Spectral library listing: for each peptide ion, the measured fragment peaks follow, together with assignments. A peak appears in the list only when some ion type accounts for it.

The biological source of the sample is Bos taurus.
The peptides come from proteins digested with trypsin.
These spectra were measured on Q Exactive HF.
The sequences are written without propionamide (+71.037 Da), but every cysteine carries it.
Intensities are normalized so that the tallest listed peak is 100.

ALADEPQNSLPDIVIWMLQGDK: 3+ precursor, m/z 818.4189
(173.128, 20) <internal SL-CO>
(183.113, 9) <internal SL-H2O>
(185.092, 10) <internal PD-CO>
(185.128, 22) <b2>
(185.164, 18) <internal IV-CO>
(186.088, 11) <internal QG>
(201.124, 21) <internal SL>
(213.087, 55) <internal PD>
(213.160, 12) <internal IV>
(226.119, 14) <internal PQ>
(242.150, 14) <internal LQ>
(298.175, 17) <internal SLP>
(319.160, 23) <y3>
(326.170, 22) <internal LPD>
(340.161, 12) <internal PQN>
(425.236, 13) <internal PDIV>
(429.214, 10) <y4-H2O>
(430.193, 12) <y4-NH3>
(447.220, 10) <y4>
(500.235, 14) <b5>
(560.302, 27) <y5>
(691.349, 39) <y6>
(877.423, 100) <y7>
(908.404, 13) <b9-H2O>
(926.429, 18) <b9>
(990.508, 52) <y8>
(1021.490, 11) <b10-H2O>
(1039.503, 30) <b10>
(1251.573, 13) <b12>
(1414.727, 28) <y12>
Probability correct: 99%

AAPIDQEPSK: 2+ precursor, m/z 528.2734
(84.045, 10) <E-H2O immonium>
(84.081, 25) <K-NH3 immonium>
(86.097, 18) <L/I immonium>
(101.071, 11) <Q immonium>
(101.108, 4) <K immonium>
(115.087, 14) <a2>
(129.102, 35) <y1-H2O>
(130.086, 10) <y1-NH3>
(143.081, 13) <b2>
(147.113, 22) <y1>
(240.133, 5) <b3>
(326.171, 8) <internal PID>
(331.195, 17) <y3>
(457.234, 100) <y8²⁺>
(460.237, 5) <y4>
(583.271, 4) <internal PIDQE>
(588.291, 6) <y5>
(703.323, 44) <y6>
(816.410, 16) <y7>
(913.470, 8) <y8>
Probability correct: 99%

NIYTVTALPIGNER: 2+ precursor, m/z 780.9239
(136.076, 35) <Y immonium>
(175.119, 21) <y1>
(200.139, 100) <a2>
(228.134, 67) <b2>
(391.196, 22) <b3>
(474.233, 31) <b4-H2O>
(685.360, 97) <y6>
(798.448, 43) <y7>
(869.479, 41) <y8>
(970.530, 86) <y9>
(1170.642, 33) <y11>
Probability correct: 99%